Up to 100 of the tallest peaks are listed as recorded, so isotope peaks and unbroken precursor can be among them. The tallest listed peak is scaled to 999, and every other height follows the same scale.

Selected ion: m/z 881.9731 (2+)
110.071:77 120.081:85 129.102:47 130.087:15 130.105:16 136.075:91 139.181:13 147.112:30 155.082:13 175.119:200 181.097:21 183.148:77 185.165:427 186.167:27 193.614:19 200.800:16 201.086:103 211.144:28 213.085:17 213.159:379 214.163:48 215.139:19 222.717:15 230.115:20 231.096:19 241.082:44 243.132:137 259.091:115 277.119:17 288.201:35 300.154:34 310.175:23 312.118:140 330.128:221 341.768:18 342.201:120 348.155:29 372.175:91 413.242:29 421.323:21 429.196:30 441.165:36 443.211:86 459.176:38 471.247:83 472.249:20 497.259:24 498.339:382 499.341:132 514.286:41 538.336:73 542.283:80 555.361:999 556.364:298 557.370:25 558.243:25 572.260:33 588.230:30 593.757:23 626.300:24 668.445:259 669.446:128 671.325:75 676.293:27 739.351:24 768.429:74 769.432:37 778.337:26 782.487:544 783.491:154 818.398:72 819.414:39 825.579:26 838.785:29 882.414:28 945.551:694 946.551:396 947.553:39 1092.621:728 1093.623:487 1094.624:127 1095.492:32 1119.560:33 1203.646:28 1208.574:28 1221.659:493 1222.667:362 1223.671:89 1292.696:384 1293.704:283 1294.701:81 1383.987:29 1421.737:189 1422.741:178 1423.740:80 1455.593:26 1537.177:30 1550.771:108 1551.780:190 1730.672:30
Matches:
1. VLEEAEFYNIGPLIR, 0.99
Modified residues: none
Calculated mass: 1761.9301 Da
Matched intensity: 90%
Backbone bonds with an ion: 12 of 14
From protein: BTB/POZ domain-containing protein KCTD17 (KCTD17, Q8N5Z5)
Stretches of unproven order: V1-L2, P12-L13
Peaks accounted for: 555.361 (y(5)+), 1092.621 (y(9)+), 945.551 (y(8)+), 782.487 (y(7)+), 1221.659 (y(10)+), 1093.623 (y(9)+ M+1), 185.165 (a(2)+), 946.551 (y(8)+ M+1), 1292.696 (y(11)+), 498.339 (y(4)+), 213.159 (b(2)+), 1222.667 (y(10)+ M+1), 556.364 (y(5)+ M+1), 1293.704 (y(11)+ M+1), 668.445 (y(6)+), 330.128 (EEA internal), 175.119 (y(1)+), 1551.780 (y(13)+ M+1), 1421.737 (y(12)+), 1422.741 (y(12)+ M+1), 783.491 (y(7)+ M+1), 312.118 (EEA-H2O internal), 243.132 (LE internal), 499.341 (y(4)+ M+1), 669.446 (y(6)+ M+1), 1094.624 (y(9)+ M+2), 342.201 (b(3)+), 259.091 (EE internal), 1550.771 (y(13)+), 201.086 (EA internal), 136.075 (immonium Y), 372.175 (LEE internal), 1223.671 (y(10)+ M+2), 443.211 (LEEA internal), 120.081 (immonium F), 471.247 (b(4)+), 1294.701 (y(11)+ M+2), 542.283 (b(5)+), 1423.740 (y(12)+ M+2), 183.148 (PL-CO internal), 671.325 (b(6)+), 538.336 (y(5)-NH3+), 818.398 (b(7)+), 214.163 (b(2)+ M+1), 241.082 (EE-H2O internal), 514.286 (a(5)+), 947.553 (y(8)+ M+2), 288.201 (y(2)+), 1095.492 (b(9)+), 348.155 (AEF internal), 1208.574 (b(10)+), 211.144 (PL internal), 1203.646 (y(10)-H2O+), 186.167 (a(2)+ M+1), 557.370 (y(5)+ M+2), 472.249 (b(4)+ M+1), 231.096 (EE-CO internal), 215.139 (LE-CO internal), 277.119 (EF internal), 155.082 (GP internal)

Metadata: Sample from Homo sapiens. Fragmentation by HCD.